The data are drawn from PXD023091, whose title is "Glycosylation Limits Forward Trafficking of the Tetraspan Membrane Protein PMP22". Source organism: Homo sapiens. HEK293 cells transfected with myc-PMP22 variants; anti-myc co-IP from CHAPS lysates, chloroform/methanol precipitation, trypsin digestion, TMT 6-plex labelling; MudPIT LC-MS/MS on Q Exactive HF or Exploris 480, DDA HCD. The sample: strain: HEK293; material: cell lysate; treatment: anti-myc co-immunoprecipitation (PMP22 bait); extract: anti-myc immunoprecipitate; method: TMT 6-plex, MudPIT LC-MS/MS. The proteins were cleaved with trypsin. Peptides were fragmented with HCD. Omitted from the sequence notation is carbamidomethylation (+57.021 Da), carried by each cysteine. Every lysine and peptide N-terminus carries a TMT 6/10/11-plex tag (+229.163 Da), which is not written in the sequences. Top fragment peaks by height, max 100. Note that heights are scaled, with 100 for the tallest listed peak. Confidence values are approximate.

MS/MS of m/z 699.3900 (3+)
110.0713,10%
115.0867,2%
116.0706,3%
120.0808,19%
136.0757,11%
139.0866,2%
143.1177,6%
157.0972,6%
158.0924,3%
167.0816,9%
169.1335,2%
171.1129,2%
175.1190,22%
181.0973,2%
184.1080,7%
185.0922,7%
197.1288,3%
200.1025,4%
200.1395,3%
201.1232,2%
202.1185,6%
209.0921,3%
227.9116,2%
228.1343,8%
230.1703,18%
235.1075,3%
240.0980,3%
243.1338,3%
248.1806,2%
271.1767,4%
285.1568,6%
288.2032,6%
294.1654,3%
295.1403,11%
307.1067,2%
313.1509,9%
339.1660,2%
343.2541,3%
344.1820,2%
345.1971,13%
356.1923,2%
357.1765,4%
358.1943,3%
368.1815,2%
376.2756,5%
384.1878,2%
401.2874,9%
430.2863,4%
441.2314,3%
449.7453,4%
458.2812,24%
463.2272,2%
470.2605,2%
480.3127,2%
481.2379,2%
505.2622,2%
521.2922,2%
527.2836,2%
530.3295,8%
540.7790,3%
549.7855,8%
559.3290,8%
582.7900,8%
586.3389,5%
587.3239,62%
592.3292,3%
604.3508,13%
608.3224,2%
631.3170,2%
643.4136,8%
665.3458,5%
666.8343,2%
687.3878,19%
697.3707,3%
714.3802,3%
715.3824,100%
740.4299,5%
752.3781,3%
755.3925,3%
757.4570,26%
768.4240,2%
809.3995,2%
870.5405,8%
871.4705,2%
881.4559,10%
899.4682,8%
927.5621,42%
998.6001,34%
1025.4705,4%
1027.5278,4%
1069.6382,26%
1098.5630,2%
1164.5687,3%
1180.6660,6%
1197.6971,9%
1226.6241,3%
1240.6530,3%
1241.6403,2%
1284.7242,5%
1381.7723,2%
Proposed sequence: DLEQPSQAAGINLEIIR
ID confidence: 99%
Other contenders: nothing close
Mods: only the fixed ones
Elemental formula: C88[13C]4H155N24[15N]O30
Calculated monoisotopic mass: 2095.1476 Da
Precursor error: +0.3 ppm
Explained intensity: 75%
Bonds covered: 16 of 16
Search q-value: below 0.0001
Neutral mass: 2095.148 Da
Matched peaks:
y1	175.1190
y2	288.2032
y3	401.2874
y4	530.3295
y5	643.4136
y6	757.4570
y7	870.5405
y8	927.5621
y9	998.6001
y10	1069.6382
y11	1197.6971
y12	1284.7242
y13	1381.7723
b1	345.1971
b2	458.2812
b3	587.3239
b4	715.3824
b6	899.4682
b7	1027.5278
b8	1098.5630
b10	1226.6241
y1-NH3	158.0924
y2-NH3	271.1767
y6-NH3	740.4299
y11-NH3	1180.6660
b4-H2O	697.3707
b6-H2O	881.4559
a2	430.2863
a3	559.3290
a4	687.3878
a6	871.4705
GI-CO internal	143.1177
PS-CO internal	157.0972
PS-H2O internal	167.0816
GI internal	171.1129
PS internal	185.0922
QA internal	200.1025
IN-CO internal	200.1395
IN internal	228.1343
LE internal	243.1338
GIN internal	285.1568
QPS-H2O internal	295.1403
QPS internal	313.1509
NLE-H2O internal	339.1660
AGIN internal	356.1923
NLE internal	357.1765
PSQA internal	384.1878
INLE internal	470.2605
cleaved tag	230.1703